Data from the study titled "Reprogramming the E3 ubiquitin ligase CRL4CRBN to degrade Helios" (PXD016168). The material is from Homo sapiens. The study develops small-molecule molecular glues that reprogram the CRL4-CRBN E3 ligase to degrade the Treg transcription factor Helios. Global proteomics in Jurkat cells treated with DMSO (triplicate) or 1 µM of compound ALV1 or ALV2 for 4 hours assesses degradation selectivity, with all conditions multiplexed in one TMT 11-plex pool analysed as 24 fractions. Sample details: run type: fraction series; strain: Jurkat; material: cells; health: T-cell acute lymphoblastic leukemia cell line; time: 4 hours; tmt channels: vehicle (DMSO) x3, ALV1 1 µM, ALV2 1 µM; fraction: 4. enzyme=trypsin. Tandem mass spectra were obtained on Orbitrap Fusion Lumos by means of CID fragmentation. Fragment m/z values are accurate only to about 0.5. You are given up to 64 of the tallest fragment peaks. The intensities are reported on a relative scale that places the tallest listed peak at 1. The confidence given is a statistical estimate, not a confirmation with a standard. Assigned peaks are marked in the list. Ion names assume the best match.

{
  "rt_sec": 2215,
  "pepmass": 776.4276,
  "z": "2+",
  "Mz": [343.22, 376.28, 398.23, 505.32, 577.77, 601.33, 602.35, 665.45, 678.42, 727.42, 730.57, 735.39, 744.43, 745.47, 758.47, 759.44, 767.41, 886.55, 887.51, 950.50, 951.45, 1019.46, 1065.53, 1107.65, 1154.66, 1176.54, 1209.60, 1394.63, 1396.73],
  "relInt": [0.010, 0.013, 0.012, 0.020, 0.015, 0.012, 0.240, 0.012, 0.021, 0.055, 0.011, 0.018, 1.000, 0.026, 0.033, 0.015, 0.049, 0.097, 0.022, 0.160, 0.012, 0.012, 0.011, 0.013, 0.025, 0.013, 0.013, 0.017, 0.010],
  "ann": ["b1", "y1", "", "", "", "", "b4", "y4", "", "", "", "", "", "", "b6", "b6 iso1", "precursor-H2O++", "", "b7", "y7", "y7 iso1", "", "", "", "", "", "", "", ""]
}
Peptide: [TMT6plex]-IGSN[Deamidated]GVEM[Oxidation]AAK[TMT6plex]
Estimated probability: 98%
Next best: n/a
Precursor error: +1.7 ppm; Intensity explained: 29%; Bond coverage: 5 of 10; Protein match: Splicing regulator SDE2 (SDE2, Q6IQ49); Species: Homo sapiens; Neutral mass: 1550.841 Da